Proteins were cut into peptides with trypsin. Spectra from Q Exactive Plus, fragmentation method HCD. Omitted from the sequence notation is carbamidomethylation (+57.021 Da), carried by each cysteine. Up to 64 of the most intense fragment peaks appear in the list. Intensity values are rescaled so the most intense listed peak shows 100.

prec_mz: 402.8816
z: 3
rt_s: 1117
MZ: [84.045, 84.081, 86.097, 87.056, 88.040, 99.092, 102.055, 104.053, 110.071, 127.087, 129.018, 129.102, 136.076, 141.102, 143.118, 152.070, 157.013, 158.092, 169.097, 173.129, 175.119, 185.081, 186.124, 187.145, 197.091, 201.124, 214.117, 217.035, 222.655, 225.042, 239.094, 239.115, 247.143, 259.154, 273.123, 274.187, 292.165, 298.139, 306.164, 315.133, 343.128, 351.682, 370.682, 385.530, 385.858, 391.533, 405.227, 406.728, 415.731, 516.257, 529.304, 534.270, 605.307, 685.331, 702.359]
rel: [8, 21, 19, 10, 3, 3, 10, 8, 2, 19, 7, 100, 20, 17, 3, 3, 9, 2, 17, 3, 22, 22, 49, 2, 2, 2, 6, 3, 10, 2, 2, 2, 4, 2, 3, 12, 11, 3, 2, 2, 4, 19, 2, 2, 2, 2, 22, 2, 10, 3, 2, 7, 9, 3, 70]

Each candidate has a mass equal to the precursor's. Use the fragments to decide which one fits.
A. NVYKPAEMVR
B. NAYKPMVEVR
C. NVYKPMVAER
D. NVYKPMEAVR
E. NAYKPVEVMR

Answer: A

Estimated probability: 99%
Assignments: imm. E-H2O = 84.05; imm. K-NH3 = 84.08; a_1 = 87.06; imm. E = 102.06; imm. M = 104.05; imm. Y = 136.08; int(PA-CO) = 141.10; y_1-NH3 = 158.09; int(PA) = 169.10; y_1 = 175.12; a_2 = 186.12; b_2-NH3 = 197.09; b_2 = 214.12; y_2 = 274.19; int(YK) = 292.17; int(PAE) = 298.14; y_6 2+ = 351.68; y_3 = 405.23; y_7-H2O 2+ = 406.73; y_7 2+ = 415.73; y_4-H2O = 516.26; y_4 = 534.27; y_5 = 605.31; y_6-NH3 = 685.33; y_6 = 702.36